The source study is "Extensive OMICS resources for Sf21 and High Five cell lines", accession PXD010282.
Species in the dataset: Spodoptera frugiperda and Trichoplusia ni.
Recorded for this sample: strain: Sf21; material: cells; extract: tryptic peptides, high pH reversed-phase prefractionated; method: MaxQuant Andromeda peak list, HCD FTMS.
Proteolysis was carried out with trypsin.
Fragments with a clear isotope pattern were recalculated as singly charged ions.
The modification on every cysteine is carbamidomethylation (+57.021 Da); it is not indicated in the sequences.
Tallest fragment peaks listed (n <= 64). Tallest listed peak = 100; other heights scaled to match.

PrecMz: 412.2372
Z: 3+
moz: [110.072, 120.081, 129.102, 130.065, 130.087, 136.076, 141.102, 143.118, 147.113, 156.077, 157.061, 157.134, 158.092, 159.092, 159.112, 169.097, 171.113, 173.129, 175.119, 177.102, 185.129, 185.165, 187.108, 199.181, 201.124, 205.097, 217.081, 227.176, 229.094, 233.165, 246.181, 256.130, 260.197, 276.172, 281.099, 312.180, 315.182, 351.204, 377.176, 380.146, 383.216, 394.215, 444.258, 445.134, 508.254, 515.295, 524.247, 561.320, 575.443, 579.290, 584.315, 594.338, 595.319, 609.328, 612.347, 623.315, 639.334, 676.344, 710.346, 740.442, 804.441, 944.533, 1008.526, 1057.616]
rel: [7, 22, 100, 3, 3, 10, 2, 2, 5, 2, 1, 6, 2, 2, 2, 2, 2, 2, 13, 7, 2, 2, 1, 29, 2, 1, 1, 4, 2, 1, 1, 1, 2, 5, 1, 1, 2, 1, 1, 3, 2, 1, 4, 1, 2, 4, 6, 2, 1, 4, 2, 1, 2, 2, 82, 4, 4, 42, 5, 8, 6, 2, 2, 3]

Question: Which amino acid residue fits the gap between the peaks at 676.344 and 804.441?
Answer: The gap is 128.097, which matches lysine (K), residue mass 128.095.

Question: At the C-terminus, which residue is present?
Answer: Arginine, i.e. R.

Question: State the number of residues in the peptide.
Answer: It has 11 residues.

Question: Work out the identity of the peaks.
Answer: 175.119: y1; 508.254: y4; 579.290: y5; 676.344: y6; 804.441: y7; 1008.526: y9; 227.176: b2; 158.092: y1-NH3; 444.258: y4-CH4SO; 515.295: y5-CH4SO; 612.347: y6-CH4SO; 740.442: y7-CH4SO; 394.215: y7-NH3^2; 944.533: y9-CH4SO; 1057.616: y10-CH4SO; 199.181: a2; 256.130: int. PAS; 120.081: imm F

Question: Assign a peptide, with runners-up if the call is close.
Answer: {"LLGFKPASVM(+15.99)R": 0.99}

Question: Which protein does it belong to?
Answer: SFRICE_035941 (SFRICE_035941, A0A2H1X3H1, Spodoptera frugiperda), residues 332 to 342; it is shared, with other genes numbering 1.